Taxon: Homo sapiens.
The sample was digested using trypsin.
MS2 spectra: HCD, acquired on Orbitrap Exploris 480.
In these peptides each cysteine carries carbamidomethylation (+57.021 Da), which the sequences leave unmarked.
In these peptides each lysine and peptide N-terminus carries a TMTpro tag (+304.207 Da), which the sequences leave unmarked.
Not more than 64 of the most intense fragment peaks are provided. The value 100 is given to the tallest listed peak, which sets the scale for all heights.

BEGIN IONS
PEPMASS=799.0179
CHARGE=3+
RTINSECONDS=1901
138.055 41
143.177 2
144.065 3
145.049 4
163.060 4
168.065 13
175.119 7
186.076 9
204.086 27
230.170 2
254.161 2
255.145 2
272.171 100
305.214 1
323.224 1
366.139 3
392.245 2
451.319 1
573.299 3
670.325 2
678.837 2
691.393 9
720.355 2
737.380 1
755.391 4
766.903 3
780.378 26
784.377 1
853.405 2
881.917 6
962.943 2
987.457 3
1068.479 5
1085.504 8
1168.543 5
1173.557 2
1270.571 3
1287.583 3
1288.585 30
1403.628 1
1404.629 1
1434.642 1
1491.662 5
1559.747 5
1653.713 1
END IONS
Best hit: SYN[Glycan:HexNAc2Hex3Fuc1]DSVDPR
Match confidence: 0.90
Chemical formula: C91[13C]7H156N16[15N]2O50
Theoretical neutral mass: 2394.0393 Da
Precursor error: -3.1 ppm
Intensity explained: 75%
Backbone bonds with an ion: 4 of 8
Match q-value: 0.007
Protein: Myeloperoxidase (MPO, P05164)
Location: 481-489
Taxon: Homo sapiens
Fragment matches: HexNAc fragment oxonium at 138.055; HexNAc fragment oxonium at 144.065; HexNAc-2H2O oxonium at 168.065; y1 at 175.119; HexNAc-H2O oxonium at 186.076; HexNAc oxonium at 204.086; y2-H2O at 254.161; y2-NH3 at 255.145; y2 at 272.171; tag ion at 305.214; HexHexNAc oxonium at 366.139; b1 at 392.245; y5 at 573.299; Y0++ at 678.837; Y1++ at 780.378; b4 at 784.377; b5-H2O at 853.405; Y2++ at 881.917; Y3++ at 962.943; b7-NH3 at 1068.479; b7 at 1085.504; Y1 at 1559.747